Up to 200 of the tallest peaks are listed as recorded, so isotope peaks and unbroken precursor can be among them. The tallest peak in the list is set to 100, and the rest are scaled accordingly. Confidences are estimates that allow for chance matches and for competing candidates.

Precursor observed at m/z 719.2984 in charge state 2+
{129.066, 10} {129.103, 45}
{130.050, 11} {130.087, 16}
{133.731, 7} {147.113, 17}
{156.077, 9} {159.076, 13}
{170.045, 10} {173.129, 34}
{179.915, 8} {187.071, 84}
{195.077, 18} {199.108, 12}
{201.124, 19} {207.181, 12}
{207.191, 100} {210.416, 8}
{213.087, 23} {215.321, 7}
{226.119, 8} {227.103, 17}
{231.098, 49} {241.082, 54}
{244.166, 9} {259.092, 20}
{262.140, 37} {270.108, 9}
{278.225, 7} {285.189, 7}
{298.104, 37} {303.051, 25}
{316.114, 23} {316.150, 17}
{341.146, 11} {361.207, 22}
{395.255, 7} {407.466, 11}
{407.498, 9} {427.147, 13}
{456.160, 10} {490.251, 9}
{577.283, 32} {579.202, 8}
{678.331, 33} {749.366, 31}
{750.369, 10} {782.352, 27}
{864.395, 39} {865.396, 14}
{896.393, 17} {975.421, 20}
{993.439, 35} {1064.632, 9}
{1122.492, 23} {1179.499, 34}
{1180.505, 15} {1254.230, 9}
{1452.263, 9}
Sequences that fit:
- EEGEEDATSEVDK (prob. 99%)
Formula: C56H88N14O30; Calculated mass: 1436.5791 Da; Share of listed intensity explained: 58%; Bonds covered: 11 of 12; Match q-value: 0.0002; Species: Homo sapiens; Neutral mass: 1436.582 Da; Stretches of unproven order: none
Peak identities:
y1 147.113
y2 262.140
y3 361.207
y4 490.251
y5 577.283
y6 678.331
y7 749.366
y8 864.395
y9 993.439
y11 1179.499
b2 259.092
b3 316.114
y1-H2O 129.103
y1-NH3 130.087
y9-H2O 975.421
b2-H2O 241.082
b3-H2O 298.104
b4-H2O 427.147
a2 231.098
int EG-CO 159.076
int EG 187.071
int SEV 316.150
y7+i 750.369
y8+i 865.396
y11+i 1180.505

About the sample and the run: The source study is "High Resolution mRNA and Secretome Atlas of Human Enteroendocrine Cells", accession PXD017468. The biological source of the sample is Homo sapiens. Sample details: material: organoid conditioned medium; treatment: forskolin; dose: 10 µM; time: 24 h secretion after 5 days differentiation; extract: 10 kDa filtrate, endogenous peptides. enzyme=trypsin. Fragment spectra were generated by HCD and measured on Q Exactive HF.